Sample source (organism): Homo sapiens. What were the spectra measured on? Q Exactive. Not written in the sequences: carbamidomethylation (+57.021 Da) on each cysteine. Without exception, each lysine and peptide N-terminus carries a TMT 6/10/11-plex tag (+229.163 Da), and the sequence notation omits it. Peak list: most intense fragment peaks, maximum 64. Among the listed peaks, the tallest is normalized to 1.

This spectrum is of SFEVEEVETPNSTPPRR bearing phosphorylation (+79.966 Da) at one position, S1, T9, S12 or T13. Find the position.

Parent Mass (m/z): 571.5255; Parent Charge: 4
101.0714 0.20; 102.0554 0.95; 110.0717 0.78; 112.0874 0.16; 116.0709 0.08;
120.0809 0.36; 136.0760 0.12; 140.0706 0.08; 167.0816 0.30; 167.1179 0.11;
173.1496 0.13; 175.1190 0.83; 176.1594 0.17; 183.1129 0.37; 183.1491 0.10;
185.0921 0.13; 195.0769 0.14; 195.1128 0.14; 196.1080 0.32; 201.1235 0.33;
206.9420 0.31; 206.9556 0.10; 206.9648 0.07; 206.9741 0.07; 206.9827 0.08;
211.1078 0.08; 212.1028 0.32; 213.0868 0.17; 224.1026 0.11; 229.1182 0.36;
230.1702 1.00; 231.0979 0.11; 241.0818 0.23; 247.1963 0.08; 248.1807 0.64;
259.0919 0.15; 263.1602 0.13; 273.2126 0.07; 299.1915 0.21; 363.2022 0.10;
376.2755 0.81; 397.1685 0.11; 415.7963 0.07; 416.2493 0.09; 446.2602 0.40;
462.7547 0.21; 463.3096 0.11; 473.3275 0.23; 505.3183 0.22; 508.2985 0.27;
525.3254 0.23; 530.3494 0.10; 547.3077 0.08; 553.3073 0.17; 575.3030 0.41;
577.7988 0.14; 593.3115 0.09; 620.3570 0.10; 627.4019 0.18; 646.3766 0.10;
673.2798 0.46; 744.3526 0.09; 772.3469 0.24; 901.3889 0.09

The modification sits at S1, so the peptide is S(ph)FEVEEVETPNSTPPRR. Compatible with y10++ at 577.7988, b3 at 673.2798 and b4 at 772.3469: S1. Not compatible: T9. Supporting ion data: y8++ at 462.7547, b3 at 673.2798 and b4 at 772.3469. Fit: S1, not S12. y8++ at 462.7547, b3 at 673.2798 and b4 at 772.3469 can be matched with the modification on S1, but not with it on T13.

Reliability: firm, 99%
Annotation: 102.06 imm E; 112.09 imm R-NH3; 120.08 imm F; 175.12 y1; 230.17 whole tag; 397.17 b1; 446.26 b2-H3PO4; 462.75 y8++; 508.30 y4-NH3; 525.33 y4; 575.30 b3-H3PO4; 577.80 y10++; 673.28 b3; 744.35 a4; 772.35 b4; 901.39 b5